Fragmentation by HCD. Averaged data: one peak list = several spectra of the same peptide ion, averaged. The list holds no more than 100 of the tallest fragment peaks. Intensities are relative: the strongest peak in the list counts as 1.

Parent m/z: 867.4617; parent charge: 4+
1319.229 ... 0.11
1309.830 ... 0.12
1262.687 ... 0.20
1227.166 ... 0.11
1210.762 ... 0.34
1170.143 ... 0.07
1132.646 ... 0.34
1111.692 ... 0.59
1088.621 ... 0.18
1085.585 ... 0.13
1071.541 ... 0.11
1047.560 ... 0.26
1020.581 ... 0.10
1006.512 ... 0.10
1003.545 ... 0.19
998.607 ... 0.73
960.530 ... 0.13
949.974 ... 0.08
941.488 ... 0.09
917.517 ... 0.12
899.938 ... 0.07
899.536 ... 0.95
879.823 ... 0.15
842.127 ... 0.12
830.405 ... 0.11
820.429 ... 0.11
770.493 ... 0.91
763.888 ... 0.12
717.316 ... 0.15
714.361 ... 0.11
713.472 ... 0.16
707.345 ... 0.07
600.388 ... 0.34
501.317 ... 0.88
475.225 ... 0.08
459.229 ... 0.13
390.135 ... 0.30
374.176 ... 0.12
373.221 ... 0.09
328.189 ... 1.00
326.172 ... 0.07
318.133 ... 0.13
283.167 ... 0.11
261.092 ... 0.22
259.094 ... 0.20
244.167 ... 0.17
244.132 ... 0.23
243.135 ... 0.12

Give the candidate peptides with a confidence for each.
DVLMEEIIANYHANTKDAEVVLVEGLVPTRK
Conf.: 99%

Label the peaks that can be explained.
b3 (328.189), y8 (899.536), y7 (770.493), y4 (501.317), y9 (998.607), y10 (1111.692), y11 (1210.762), y5 (600.388), internal MEE (390.135), internal KD (244.132), internal ME (261.092), internal EE (259.094), y23++ (1262.687), y27+++ (1003.545), y20++ (1088.621), y6 (713.472), y24+++ (879.823), b6 (717.316), y26+++ (960.530), b4 (459.229), internal EI (243.135), y23+++ (842.127), y12 (1309.830), internal LME (374.176), y25+++ (917.517), y24++ (1319.229), y22++ (1227.166), b7 (830.405), y21++ (1170.143)

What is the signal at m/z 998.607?
Ion y9 is the peak at m/z 998.607: the last 9 residues (VEGLVPTRK), charge 1+.

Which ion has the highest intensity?
It is b3 at m/z 328.189: the first 3 residues (DVL), charge 1+.

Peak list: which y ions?
y4, y5, y6, y7, y8, y9, y10, y11, y12, y20, y21, y22, y23, y24, y25, y26 and y27.

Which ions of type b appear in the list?
b3, b4, b6 and b7.